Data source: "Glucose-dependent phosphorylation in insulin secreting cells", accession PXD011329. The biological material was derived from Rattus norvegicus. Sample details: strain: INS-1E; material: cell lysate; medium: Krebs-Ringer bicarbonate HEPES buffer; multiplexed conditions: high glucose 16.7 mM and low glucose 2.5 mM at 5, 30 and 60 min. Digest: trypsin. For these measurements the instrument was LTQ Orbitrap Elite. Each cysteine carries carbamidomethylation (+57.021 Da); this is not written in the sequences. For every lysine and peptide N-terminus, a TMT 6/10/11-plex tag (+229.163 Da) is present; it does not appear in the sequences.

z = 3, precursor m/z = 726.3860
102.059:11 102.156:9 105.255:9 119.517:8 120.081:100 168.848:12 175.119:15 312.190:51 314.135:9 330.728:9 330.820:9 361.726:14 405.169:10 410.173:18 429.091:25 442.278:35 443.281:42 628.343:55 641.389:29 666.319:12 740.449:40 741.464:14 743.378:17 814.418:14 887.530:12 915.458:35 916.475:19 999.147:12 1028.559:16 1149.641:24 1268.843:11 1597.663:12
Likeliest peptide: VNPTVFFDITADGEPLGR - confident
Modifications: only the fixed ones | Theoretical neutral mass: 2176.1367 Da | Precursor error: -0.3 ppm | Share of listed intensity explained: 58% | Bond coverage: 10 of 17 | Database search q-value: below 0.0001 | Measured neutral mass: 2176.136 Da | Residues the ladder does not order: V1-N2, P3-T4, F7-I9, G13-E14, P15-G17
Identified fragments: 120.081 is immonium F, 175.119 is y1, 410.173 is internal-FFD, 442.278 is y4, 443.281 is b2, 628.343 is y6, 641.389 is b4, 740.449 is b5, 743.378 is y7, 814.418 is y8, 887.530 is b6, 915.458 is y9